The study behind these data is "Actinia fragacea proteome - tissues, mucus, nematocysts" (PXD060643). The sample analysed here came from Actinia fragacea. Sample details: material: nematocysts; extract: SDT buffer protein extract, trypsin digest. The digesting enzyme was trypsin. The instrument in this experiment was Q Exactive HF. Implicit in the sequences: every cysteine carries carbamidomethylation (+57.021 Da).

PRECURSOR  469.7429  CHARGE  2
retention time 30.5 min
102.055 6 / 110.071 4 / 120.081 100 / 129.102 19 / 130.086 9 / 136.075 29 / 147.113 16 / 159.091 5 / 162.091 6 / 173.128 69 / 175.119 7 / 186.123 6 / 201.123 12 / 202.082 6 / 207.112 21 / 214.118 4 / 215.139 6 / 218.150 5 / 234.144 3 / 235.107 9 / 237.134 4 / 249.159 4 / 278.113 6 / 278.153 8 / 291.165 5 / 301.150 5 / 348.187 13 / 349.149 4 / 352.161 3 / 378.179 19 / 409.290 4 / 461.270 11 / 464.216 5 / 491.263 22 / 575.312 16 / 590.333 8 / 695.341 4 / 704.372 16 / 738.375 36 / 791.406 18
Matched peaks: 120.081 imm. F; 129.102 y1-H2O; 130.086 y1-NH3; 147.113 y1; 186.123 internal NV-CO; 201.123 y2-NH3; 202.082 internal SN; 207.112 a2; 214.118 internal NV; 218.150 y2; 235.107 b2; 301.150 internal SNV; 349.149 b3; 378.179 y3; 491.263 y4; 590.333 y5; 704.372 y6; 791.406 y7
Peptide call: FSNVLCAK
Conf.: 0.99
Could also be: none
Mods: only the fixed ones
Precursor error: +2.2 ppm
Explained intensity: 54%
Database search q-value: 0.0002
Protein: acetate--CoA ligase (LOC116287894, A0A6P8HD40)
Residues: 135-142
Observed mass: 937.471 Da
Stretches of unproven order: none